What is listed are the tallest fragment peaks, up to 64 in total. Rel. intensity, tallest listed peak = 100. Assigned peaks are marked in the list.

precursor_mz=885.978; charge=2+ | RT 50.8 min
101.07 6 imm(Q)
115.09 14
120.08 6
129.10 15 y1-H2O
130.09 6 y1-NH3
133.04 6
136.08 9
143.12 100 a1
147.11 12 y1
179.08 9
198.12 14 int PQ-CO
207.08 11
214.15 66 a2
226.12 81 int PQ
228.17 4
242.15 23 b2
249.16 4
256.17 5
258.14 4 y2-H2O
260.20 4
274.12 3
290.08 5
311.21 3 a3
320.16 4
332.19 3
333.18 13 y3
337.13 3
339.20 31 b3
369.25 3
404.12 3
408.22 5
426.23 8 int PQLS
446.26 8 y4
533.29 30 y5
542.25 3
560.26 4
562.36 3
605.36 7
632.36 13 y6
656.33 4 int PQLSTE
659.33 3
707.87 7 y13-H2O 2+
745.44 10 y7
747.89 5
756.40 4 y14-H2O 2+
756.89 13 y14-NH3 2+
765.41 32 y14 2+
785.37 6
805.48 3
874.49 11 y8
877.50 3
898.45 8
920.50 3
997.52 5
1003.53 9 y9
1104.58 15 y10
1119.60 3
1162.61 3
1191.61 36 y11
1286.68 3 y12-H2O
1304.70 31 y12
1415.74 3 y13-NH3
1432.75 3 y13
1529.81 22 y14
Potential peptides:
1. [Carbamidomethyl]-IAPQLSTEELVSLGEK (moderate)
Precursor neutral mass: 1769.941 Da

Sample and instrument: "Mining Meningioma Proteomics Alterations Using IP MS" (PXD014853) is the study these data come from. The sample originates from Homo sapiens. The sample: material: brain tumor tissue lysate; treatment: immunoprecipitation with anti-ANXA2 antibody; extract: ANXA2 immunoprecipitate, SDS-PAGE separated. Cleaved with trypsin. Setup: Q Exactive, HCD.